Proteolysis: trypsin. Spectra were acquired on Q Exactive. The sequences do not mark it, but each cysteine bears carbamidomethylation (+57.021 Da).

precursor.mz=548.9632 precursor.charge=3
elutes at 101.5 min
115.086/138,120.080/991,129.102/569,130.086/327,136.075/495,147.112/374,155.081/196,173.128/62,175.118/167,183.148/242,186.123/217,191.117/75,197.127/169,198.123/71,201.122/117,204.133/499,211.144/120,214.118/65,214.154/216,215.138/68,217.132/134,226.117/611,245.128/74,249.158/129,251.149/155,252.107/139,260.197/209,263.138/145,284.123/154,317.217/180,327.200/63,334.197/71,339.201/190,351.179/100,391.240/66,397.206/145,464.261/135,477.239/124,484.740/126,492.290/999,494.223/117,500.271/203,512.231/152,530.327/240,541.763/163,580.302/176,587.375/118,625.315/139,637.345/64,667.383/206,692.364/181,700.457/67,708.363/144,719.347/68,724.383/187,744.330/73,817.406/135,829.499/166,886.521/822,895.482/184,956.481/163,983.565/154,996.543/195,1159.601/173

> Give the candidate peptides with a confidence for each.
  FPQIYTDLHNVIGK (confidence 0.99)

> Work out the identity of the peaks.
120.080: imm. F | 129.102: y1-H2O | 130.086: y1-NH3 | 136.075: imm. Y | 147.112: y1 | 186.123: y2-H2O | 204.133: y2 | 217.132: a2 | 245.128: b2 | 317.217: y3 | 327.200: int NVI | 334.197: y6 2+ | 339.201: int PQI | 351.179: int HNV | 464.261: int LHNV | 530.327: y5 | 580.302: y10 2+ | 667.383: y6 | 692.364: y12-NH3 2+ | 996.543: y9 | 1159.601: y10